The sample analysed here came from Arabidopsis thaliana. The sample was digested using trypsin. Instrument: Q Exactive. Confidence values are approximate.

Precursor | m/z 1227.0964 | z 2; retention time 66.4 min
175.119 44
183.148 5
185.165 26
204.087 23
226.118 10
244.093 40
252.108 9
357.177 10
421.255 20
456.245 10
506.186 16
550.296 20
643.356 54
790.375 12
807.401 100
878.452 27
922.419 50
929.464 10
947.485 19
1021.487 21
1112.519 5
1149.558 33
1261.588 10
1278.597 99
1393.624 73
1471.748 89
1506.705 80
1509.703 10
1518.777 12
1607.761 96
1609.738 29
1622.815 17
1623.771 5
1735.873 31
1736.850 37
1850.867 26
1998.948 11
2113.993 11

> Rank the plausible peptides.
* VLQDFDKTLDEQVDQEEFVR: very strong, 99%

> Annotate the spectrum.
y1 175.12, a2 185.17, int. QD 244.09, int. LQD 357.18, y3 421.26, b4 456.25, int. QDFD 506.19, y4 550.30, y6-NH3 790.38, y6 807.40, y7 922.42, b8-H2O 929.46, b8 947.49, y8 1021.49, y18-NH3 2+ 1112.52, y9 1149.56, y10-NH3 1261.59, y10 1278.60, y11 1393.62, y12 1506.71, y13 1607.76, y14 1735.87, y15 1850.87

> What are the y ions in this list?
y1, y3, y4, y6, y7, y8, y9, y10, y11, y12, y13, y14 and y15.

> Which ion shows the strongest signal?
Ion y6 is the peak at m/z 807.401: the last 6 residues (QEEFVR), charge 1+.